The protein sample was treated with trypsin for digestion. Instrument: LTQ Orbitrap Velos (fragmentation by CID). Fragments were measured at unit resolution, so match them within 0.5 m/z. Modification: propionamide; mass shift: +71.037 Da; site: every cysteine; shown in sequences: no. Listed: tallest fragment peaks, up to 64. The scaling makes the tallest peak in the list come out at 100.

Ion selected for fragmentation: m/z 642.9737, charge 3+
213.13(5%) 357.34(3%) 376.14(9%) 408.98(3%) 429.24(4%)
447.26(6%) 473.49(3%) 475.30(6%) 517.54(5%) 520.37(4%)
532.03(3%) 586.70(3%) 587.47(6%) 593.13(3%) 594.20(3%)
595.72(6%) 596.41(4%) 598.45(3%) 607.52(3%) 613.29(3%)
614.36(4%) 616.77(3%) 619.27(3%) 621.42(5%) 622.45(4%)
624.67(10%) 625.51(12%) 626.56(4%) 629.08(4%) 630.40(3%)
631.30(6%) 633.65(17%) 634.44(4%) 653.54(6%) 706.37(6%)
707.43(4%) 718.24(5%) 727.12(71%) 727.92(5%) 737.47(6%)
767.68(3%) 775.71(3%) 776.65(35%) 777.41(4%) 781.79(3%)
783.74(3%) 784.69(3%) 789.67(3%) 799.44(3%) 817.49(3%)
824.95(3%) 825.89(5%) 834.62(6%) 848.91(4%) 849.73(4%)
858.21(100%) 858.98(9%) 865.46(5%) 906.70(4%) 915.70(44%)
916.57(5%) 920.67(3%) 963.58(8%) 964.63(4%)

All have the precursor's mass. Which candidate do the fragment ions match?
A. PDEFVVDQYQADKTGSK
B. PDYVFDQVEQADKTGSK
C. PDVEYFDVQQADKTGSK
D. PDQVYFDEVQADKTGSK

Option B: PDYVFDQVEQADKTGSK.

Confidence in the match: confident, 99%
Annotation: 520.37 y_5, 706.37 y_7, 834.62 y_8, 963.58 y_9, 727.12 y_13++, 776.65 y_14++, 858.21 y_15++, 915.70 y_16++, 213.13 b_2, 376.14 b_3, 475.30 b_4, 737.47 b_6, 865.46 b_7